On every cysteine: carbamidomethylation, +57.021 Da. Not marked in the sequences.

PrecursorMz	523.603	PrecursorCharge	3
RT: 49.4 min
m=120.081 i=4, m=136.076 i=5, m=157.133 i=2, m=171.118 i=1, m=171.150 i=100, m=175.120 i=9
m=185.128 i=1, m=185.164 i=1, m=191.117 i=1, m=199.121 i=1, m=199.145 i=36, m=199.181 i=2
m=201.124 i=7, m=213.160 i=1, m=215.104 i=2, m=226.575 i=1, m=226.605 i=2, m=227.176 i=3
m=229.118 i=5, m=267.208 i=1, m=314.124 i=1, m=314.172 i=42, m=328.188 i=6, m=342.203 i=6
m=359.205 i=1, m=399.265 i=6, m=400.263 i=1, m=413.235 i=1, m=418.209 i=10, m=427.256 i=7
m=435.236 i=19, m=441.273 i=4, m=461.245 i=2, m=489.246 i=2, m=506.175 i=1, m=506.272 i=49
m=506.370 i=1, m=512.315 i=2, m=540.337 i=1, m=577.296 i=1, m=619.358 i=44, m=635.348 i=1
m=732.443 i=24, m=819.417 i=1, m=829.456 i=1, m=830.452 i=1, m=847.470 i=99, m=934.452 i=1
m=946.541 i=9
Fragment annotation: none
Call: not identified
Measured neutral mass: 1567.787 Da

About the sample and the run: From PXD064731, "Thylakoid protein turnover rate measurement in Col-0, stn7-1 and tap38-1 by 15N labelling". The analysed material came from Arabidopsis thaliana. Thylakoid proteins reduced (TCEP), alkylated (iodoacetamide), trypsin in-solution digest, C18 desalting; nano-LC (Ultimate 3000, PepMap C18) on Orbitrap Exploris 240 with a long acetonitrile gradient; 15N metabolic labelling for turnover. The sample: strain: Col-0; genotype: wild type; treatment: 15N metabolic labelling. Digest: trypsin. MS2 spectra: HCD, acquired on Orbitrap Exploris 240.